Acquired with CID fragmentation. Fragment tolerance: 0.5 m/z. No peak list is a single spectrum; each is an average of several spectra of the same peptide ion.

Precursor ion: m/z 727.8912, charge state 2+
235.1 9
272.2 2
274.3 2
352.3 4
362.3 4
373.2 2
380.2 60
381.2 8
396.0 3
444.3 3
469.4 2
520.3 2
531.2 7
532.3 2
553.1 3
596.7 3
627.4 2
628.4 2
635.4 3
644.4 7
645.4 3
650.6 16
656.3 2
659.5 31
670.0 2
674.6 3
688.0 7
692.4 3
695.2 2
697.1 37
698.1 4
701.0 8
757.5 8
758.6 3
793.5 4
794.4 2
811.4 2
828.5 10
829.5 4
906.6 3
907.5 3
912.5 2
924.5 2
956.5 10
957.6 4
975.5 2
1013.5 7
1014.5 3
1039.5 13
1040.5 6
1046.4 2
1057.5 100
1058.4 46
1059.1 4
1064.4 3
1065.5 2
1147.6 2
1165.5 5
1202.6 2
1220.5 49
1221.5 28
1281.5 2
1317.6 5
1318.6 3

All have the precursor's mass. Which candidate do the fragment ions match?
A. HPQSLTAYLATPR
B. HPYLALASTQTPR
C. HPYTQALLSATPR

C

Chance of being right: 0.99
Peak identities: 272.2 = y(2)+; 373.2 = y(3)+; 444.3 = y(4)+; 531.2 = y(5)+; 644.4 = y(6)+; 757.5 = y(7)+; 828.5 = y(8)+; 956.5 = y(9)+; 1057.5 = y(10)+; 1220.5 = y(11)+; 1317.6 = y(12)+; 659.5 = y(12)++; 235.1 = b(2)+; 924.5 = b(8)+; 1039.5 = y(10)-H2O+; 1202.6 = y(11)-H2O+; 650.6 = y(12)-H2O++; 380.2 = b(3)-H2O+; 1064.4 = b(10)-H2O+; 1165.5 = b(11)-H2O+; 381.2 = b(3)-H2O+ isotope; 532.3 = y(5)+ isotope; 645.4 = y(6)+ isotope; 758.6 = y(7)+ isotope; 829.5 = y(8)+ isotope; 957.6 = y(9)+ isotope; 1058.4 = y(10)+ isotope; 1221.5 = y(11)+ isotope; 1318.6 = y(12)+ isotope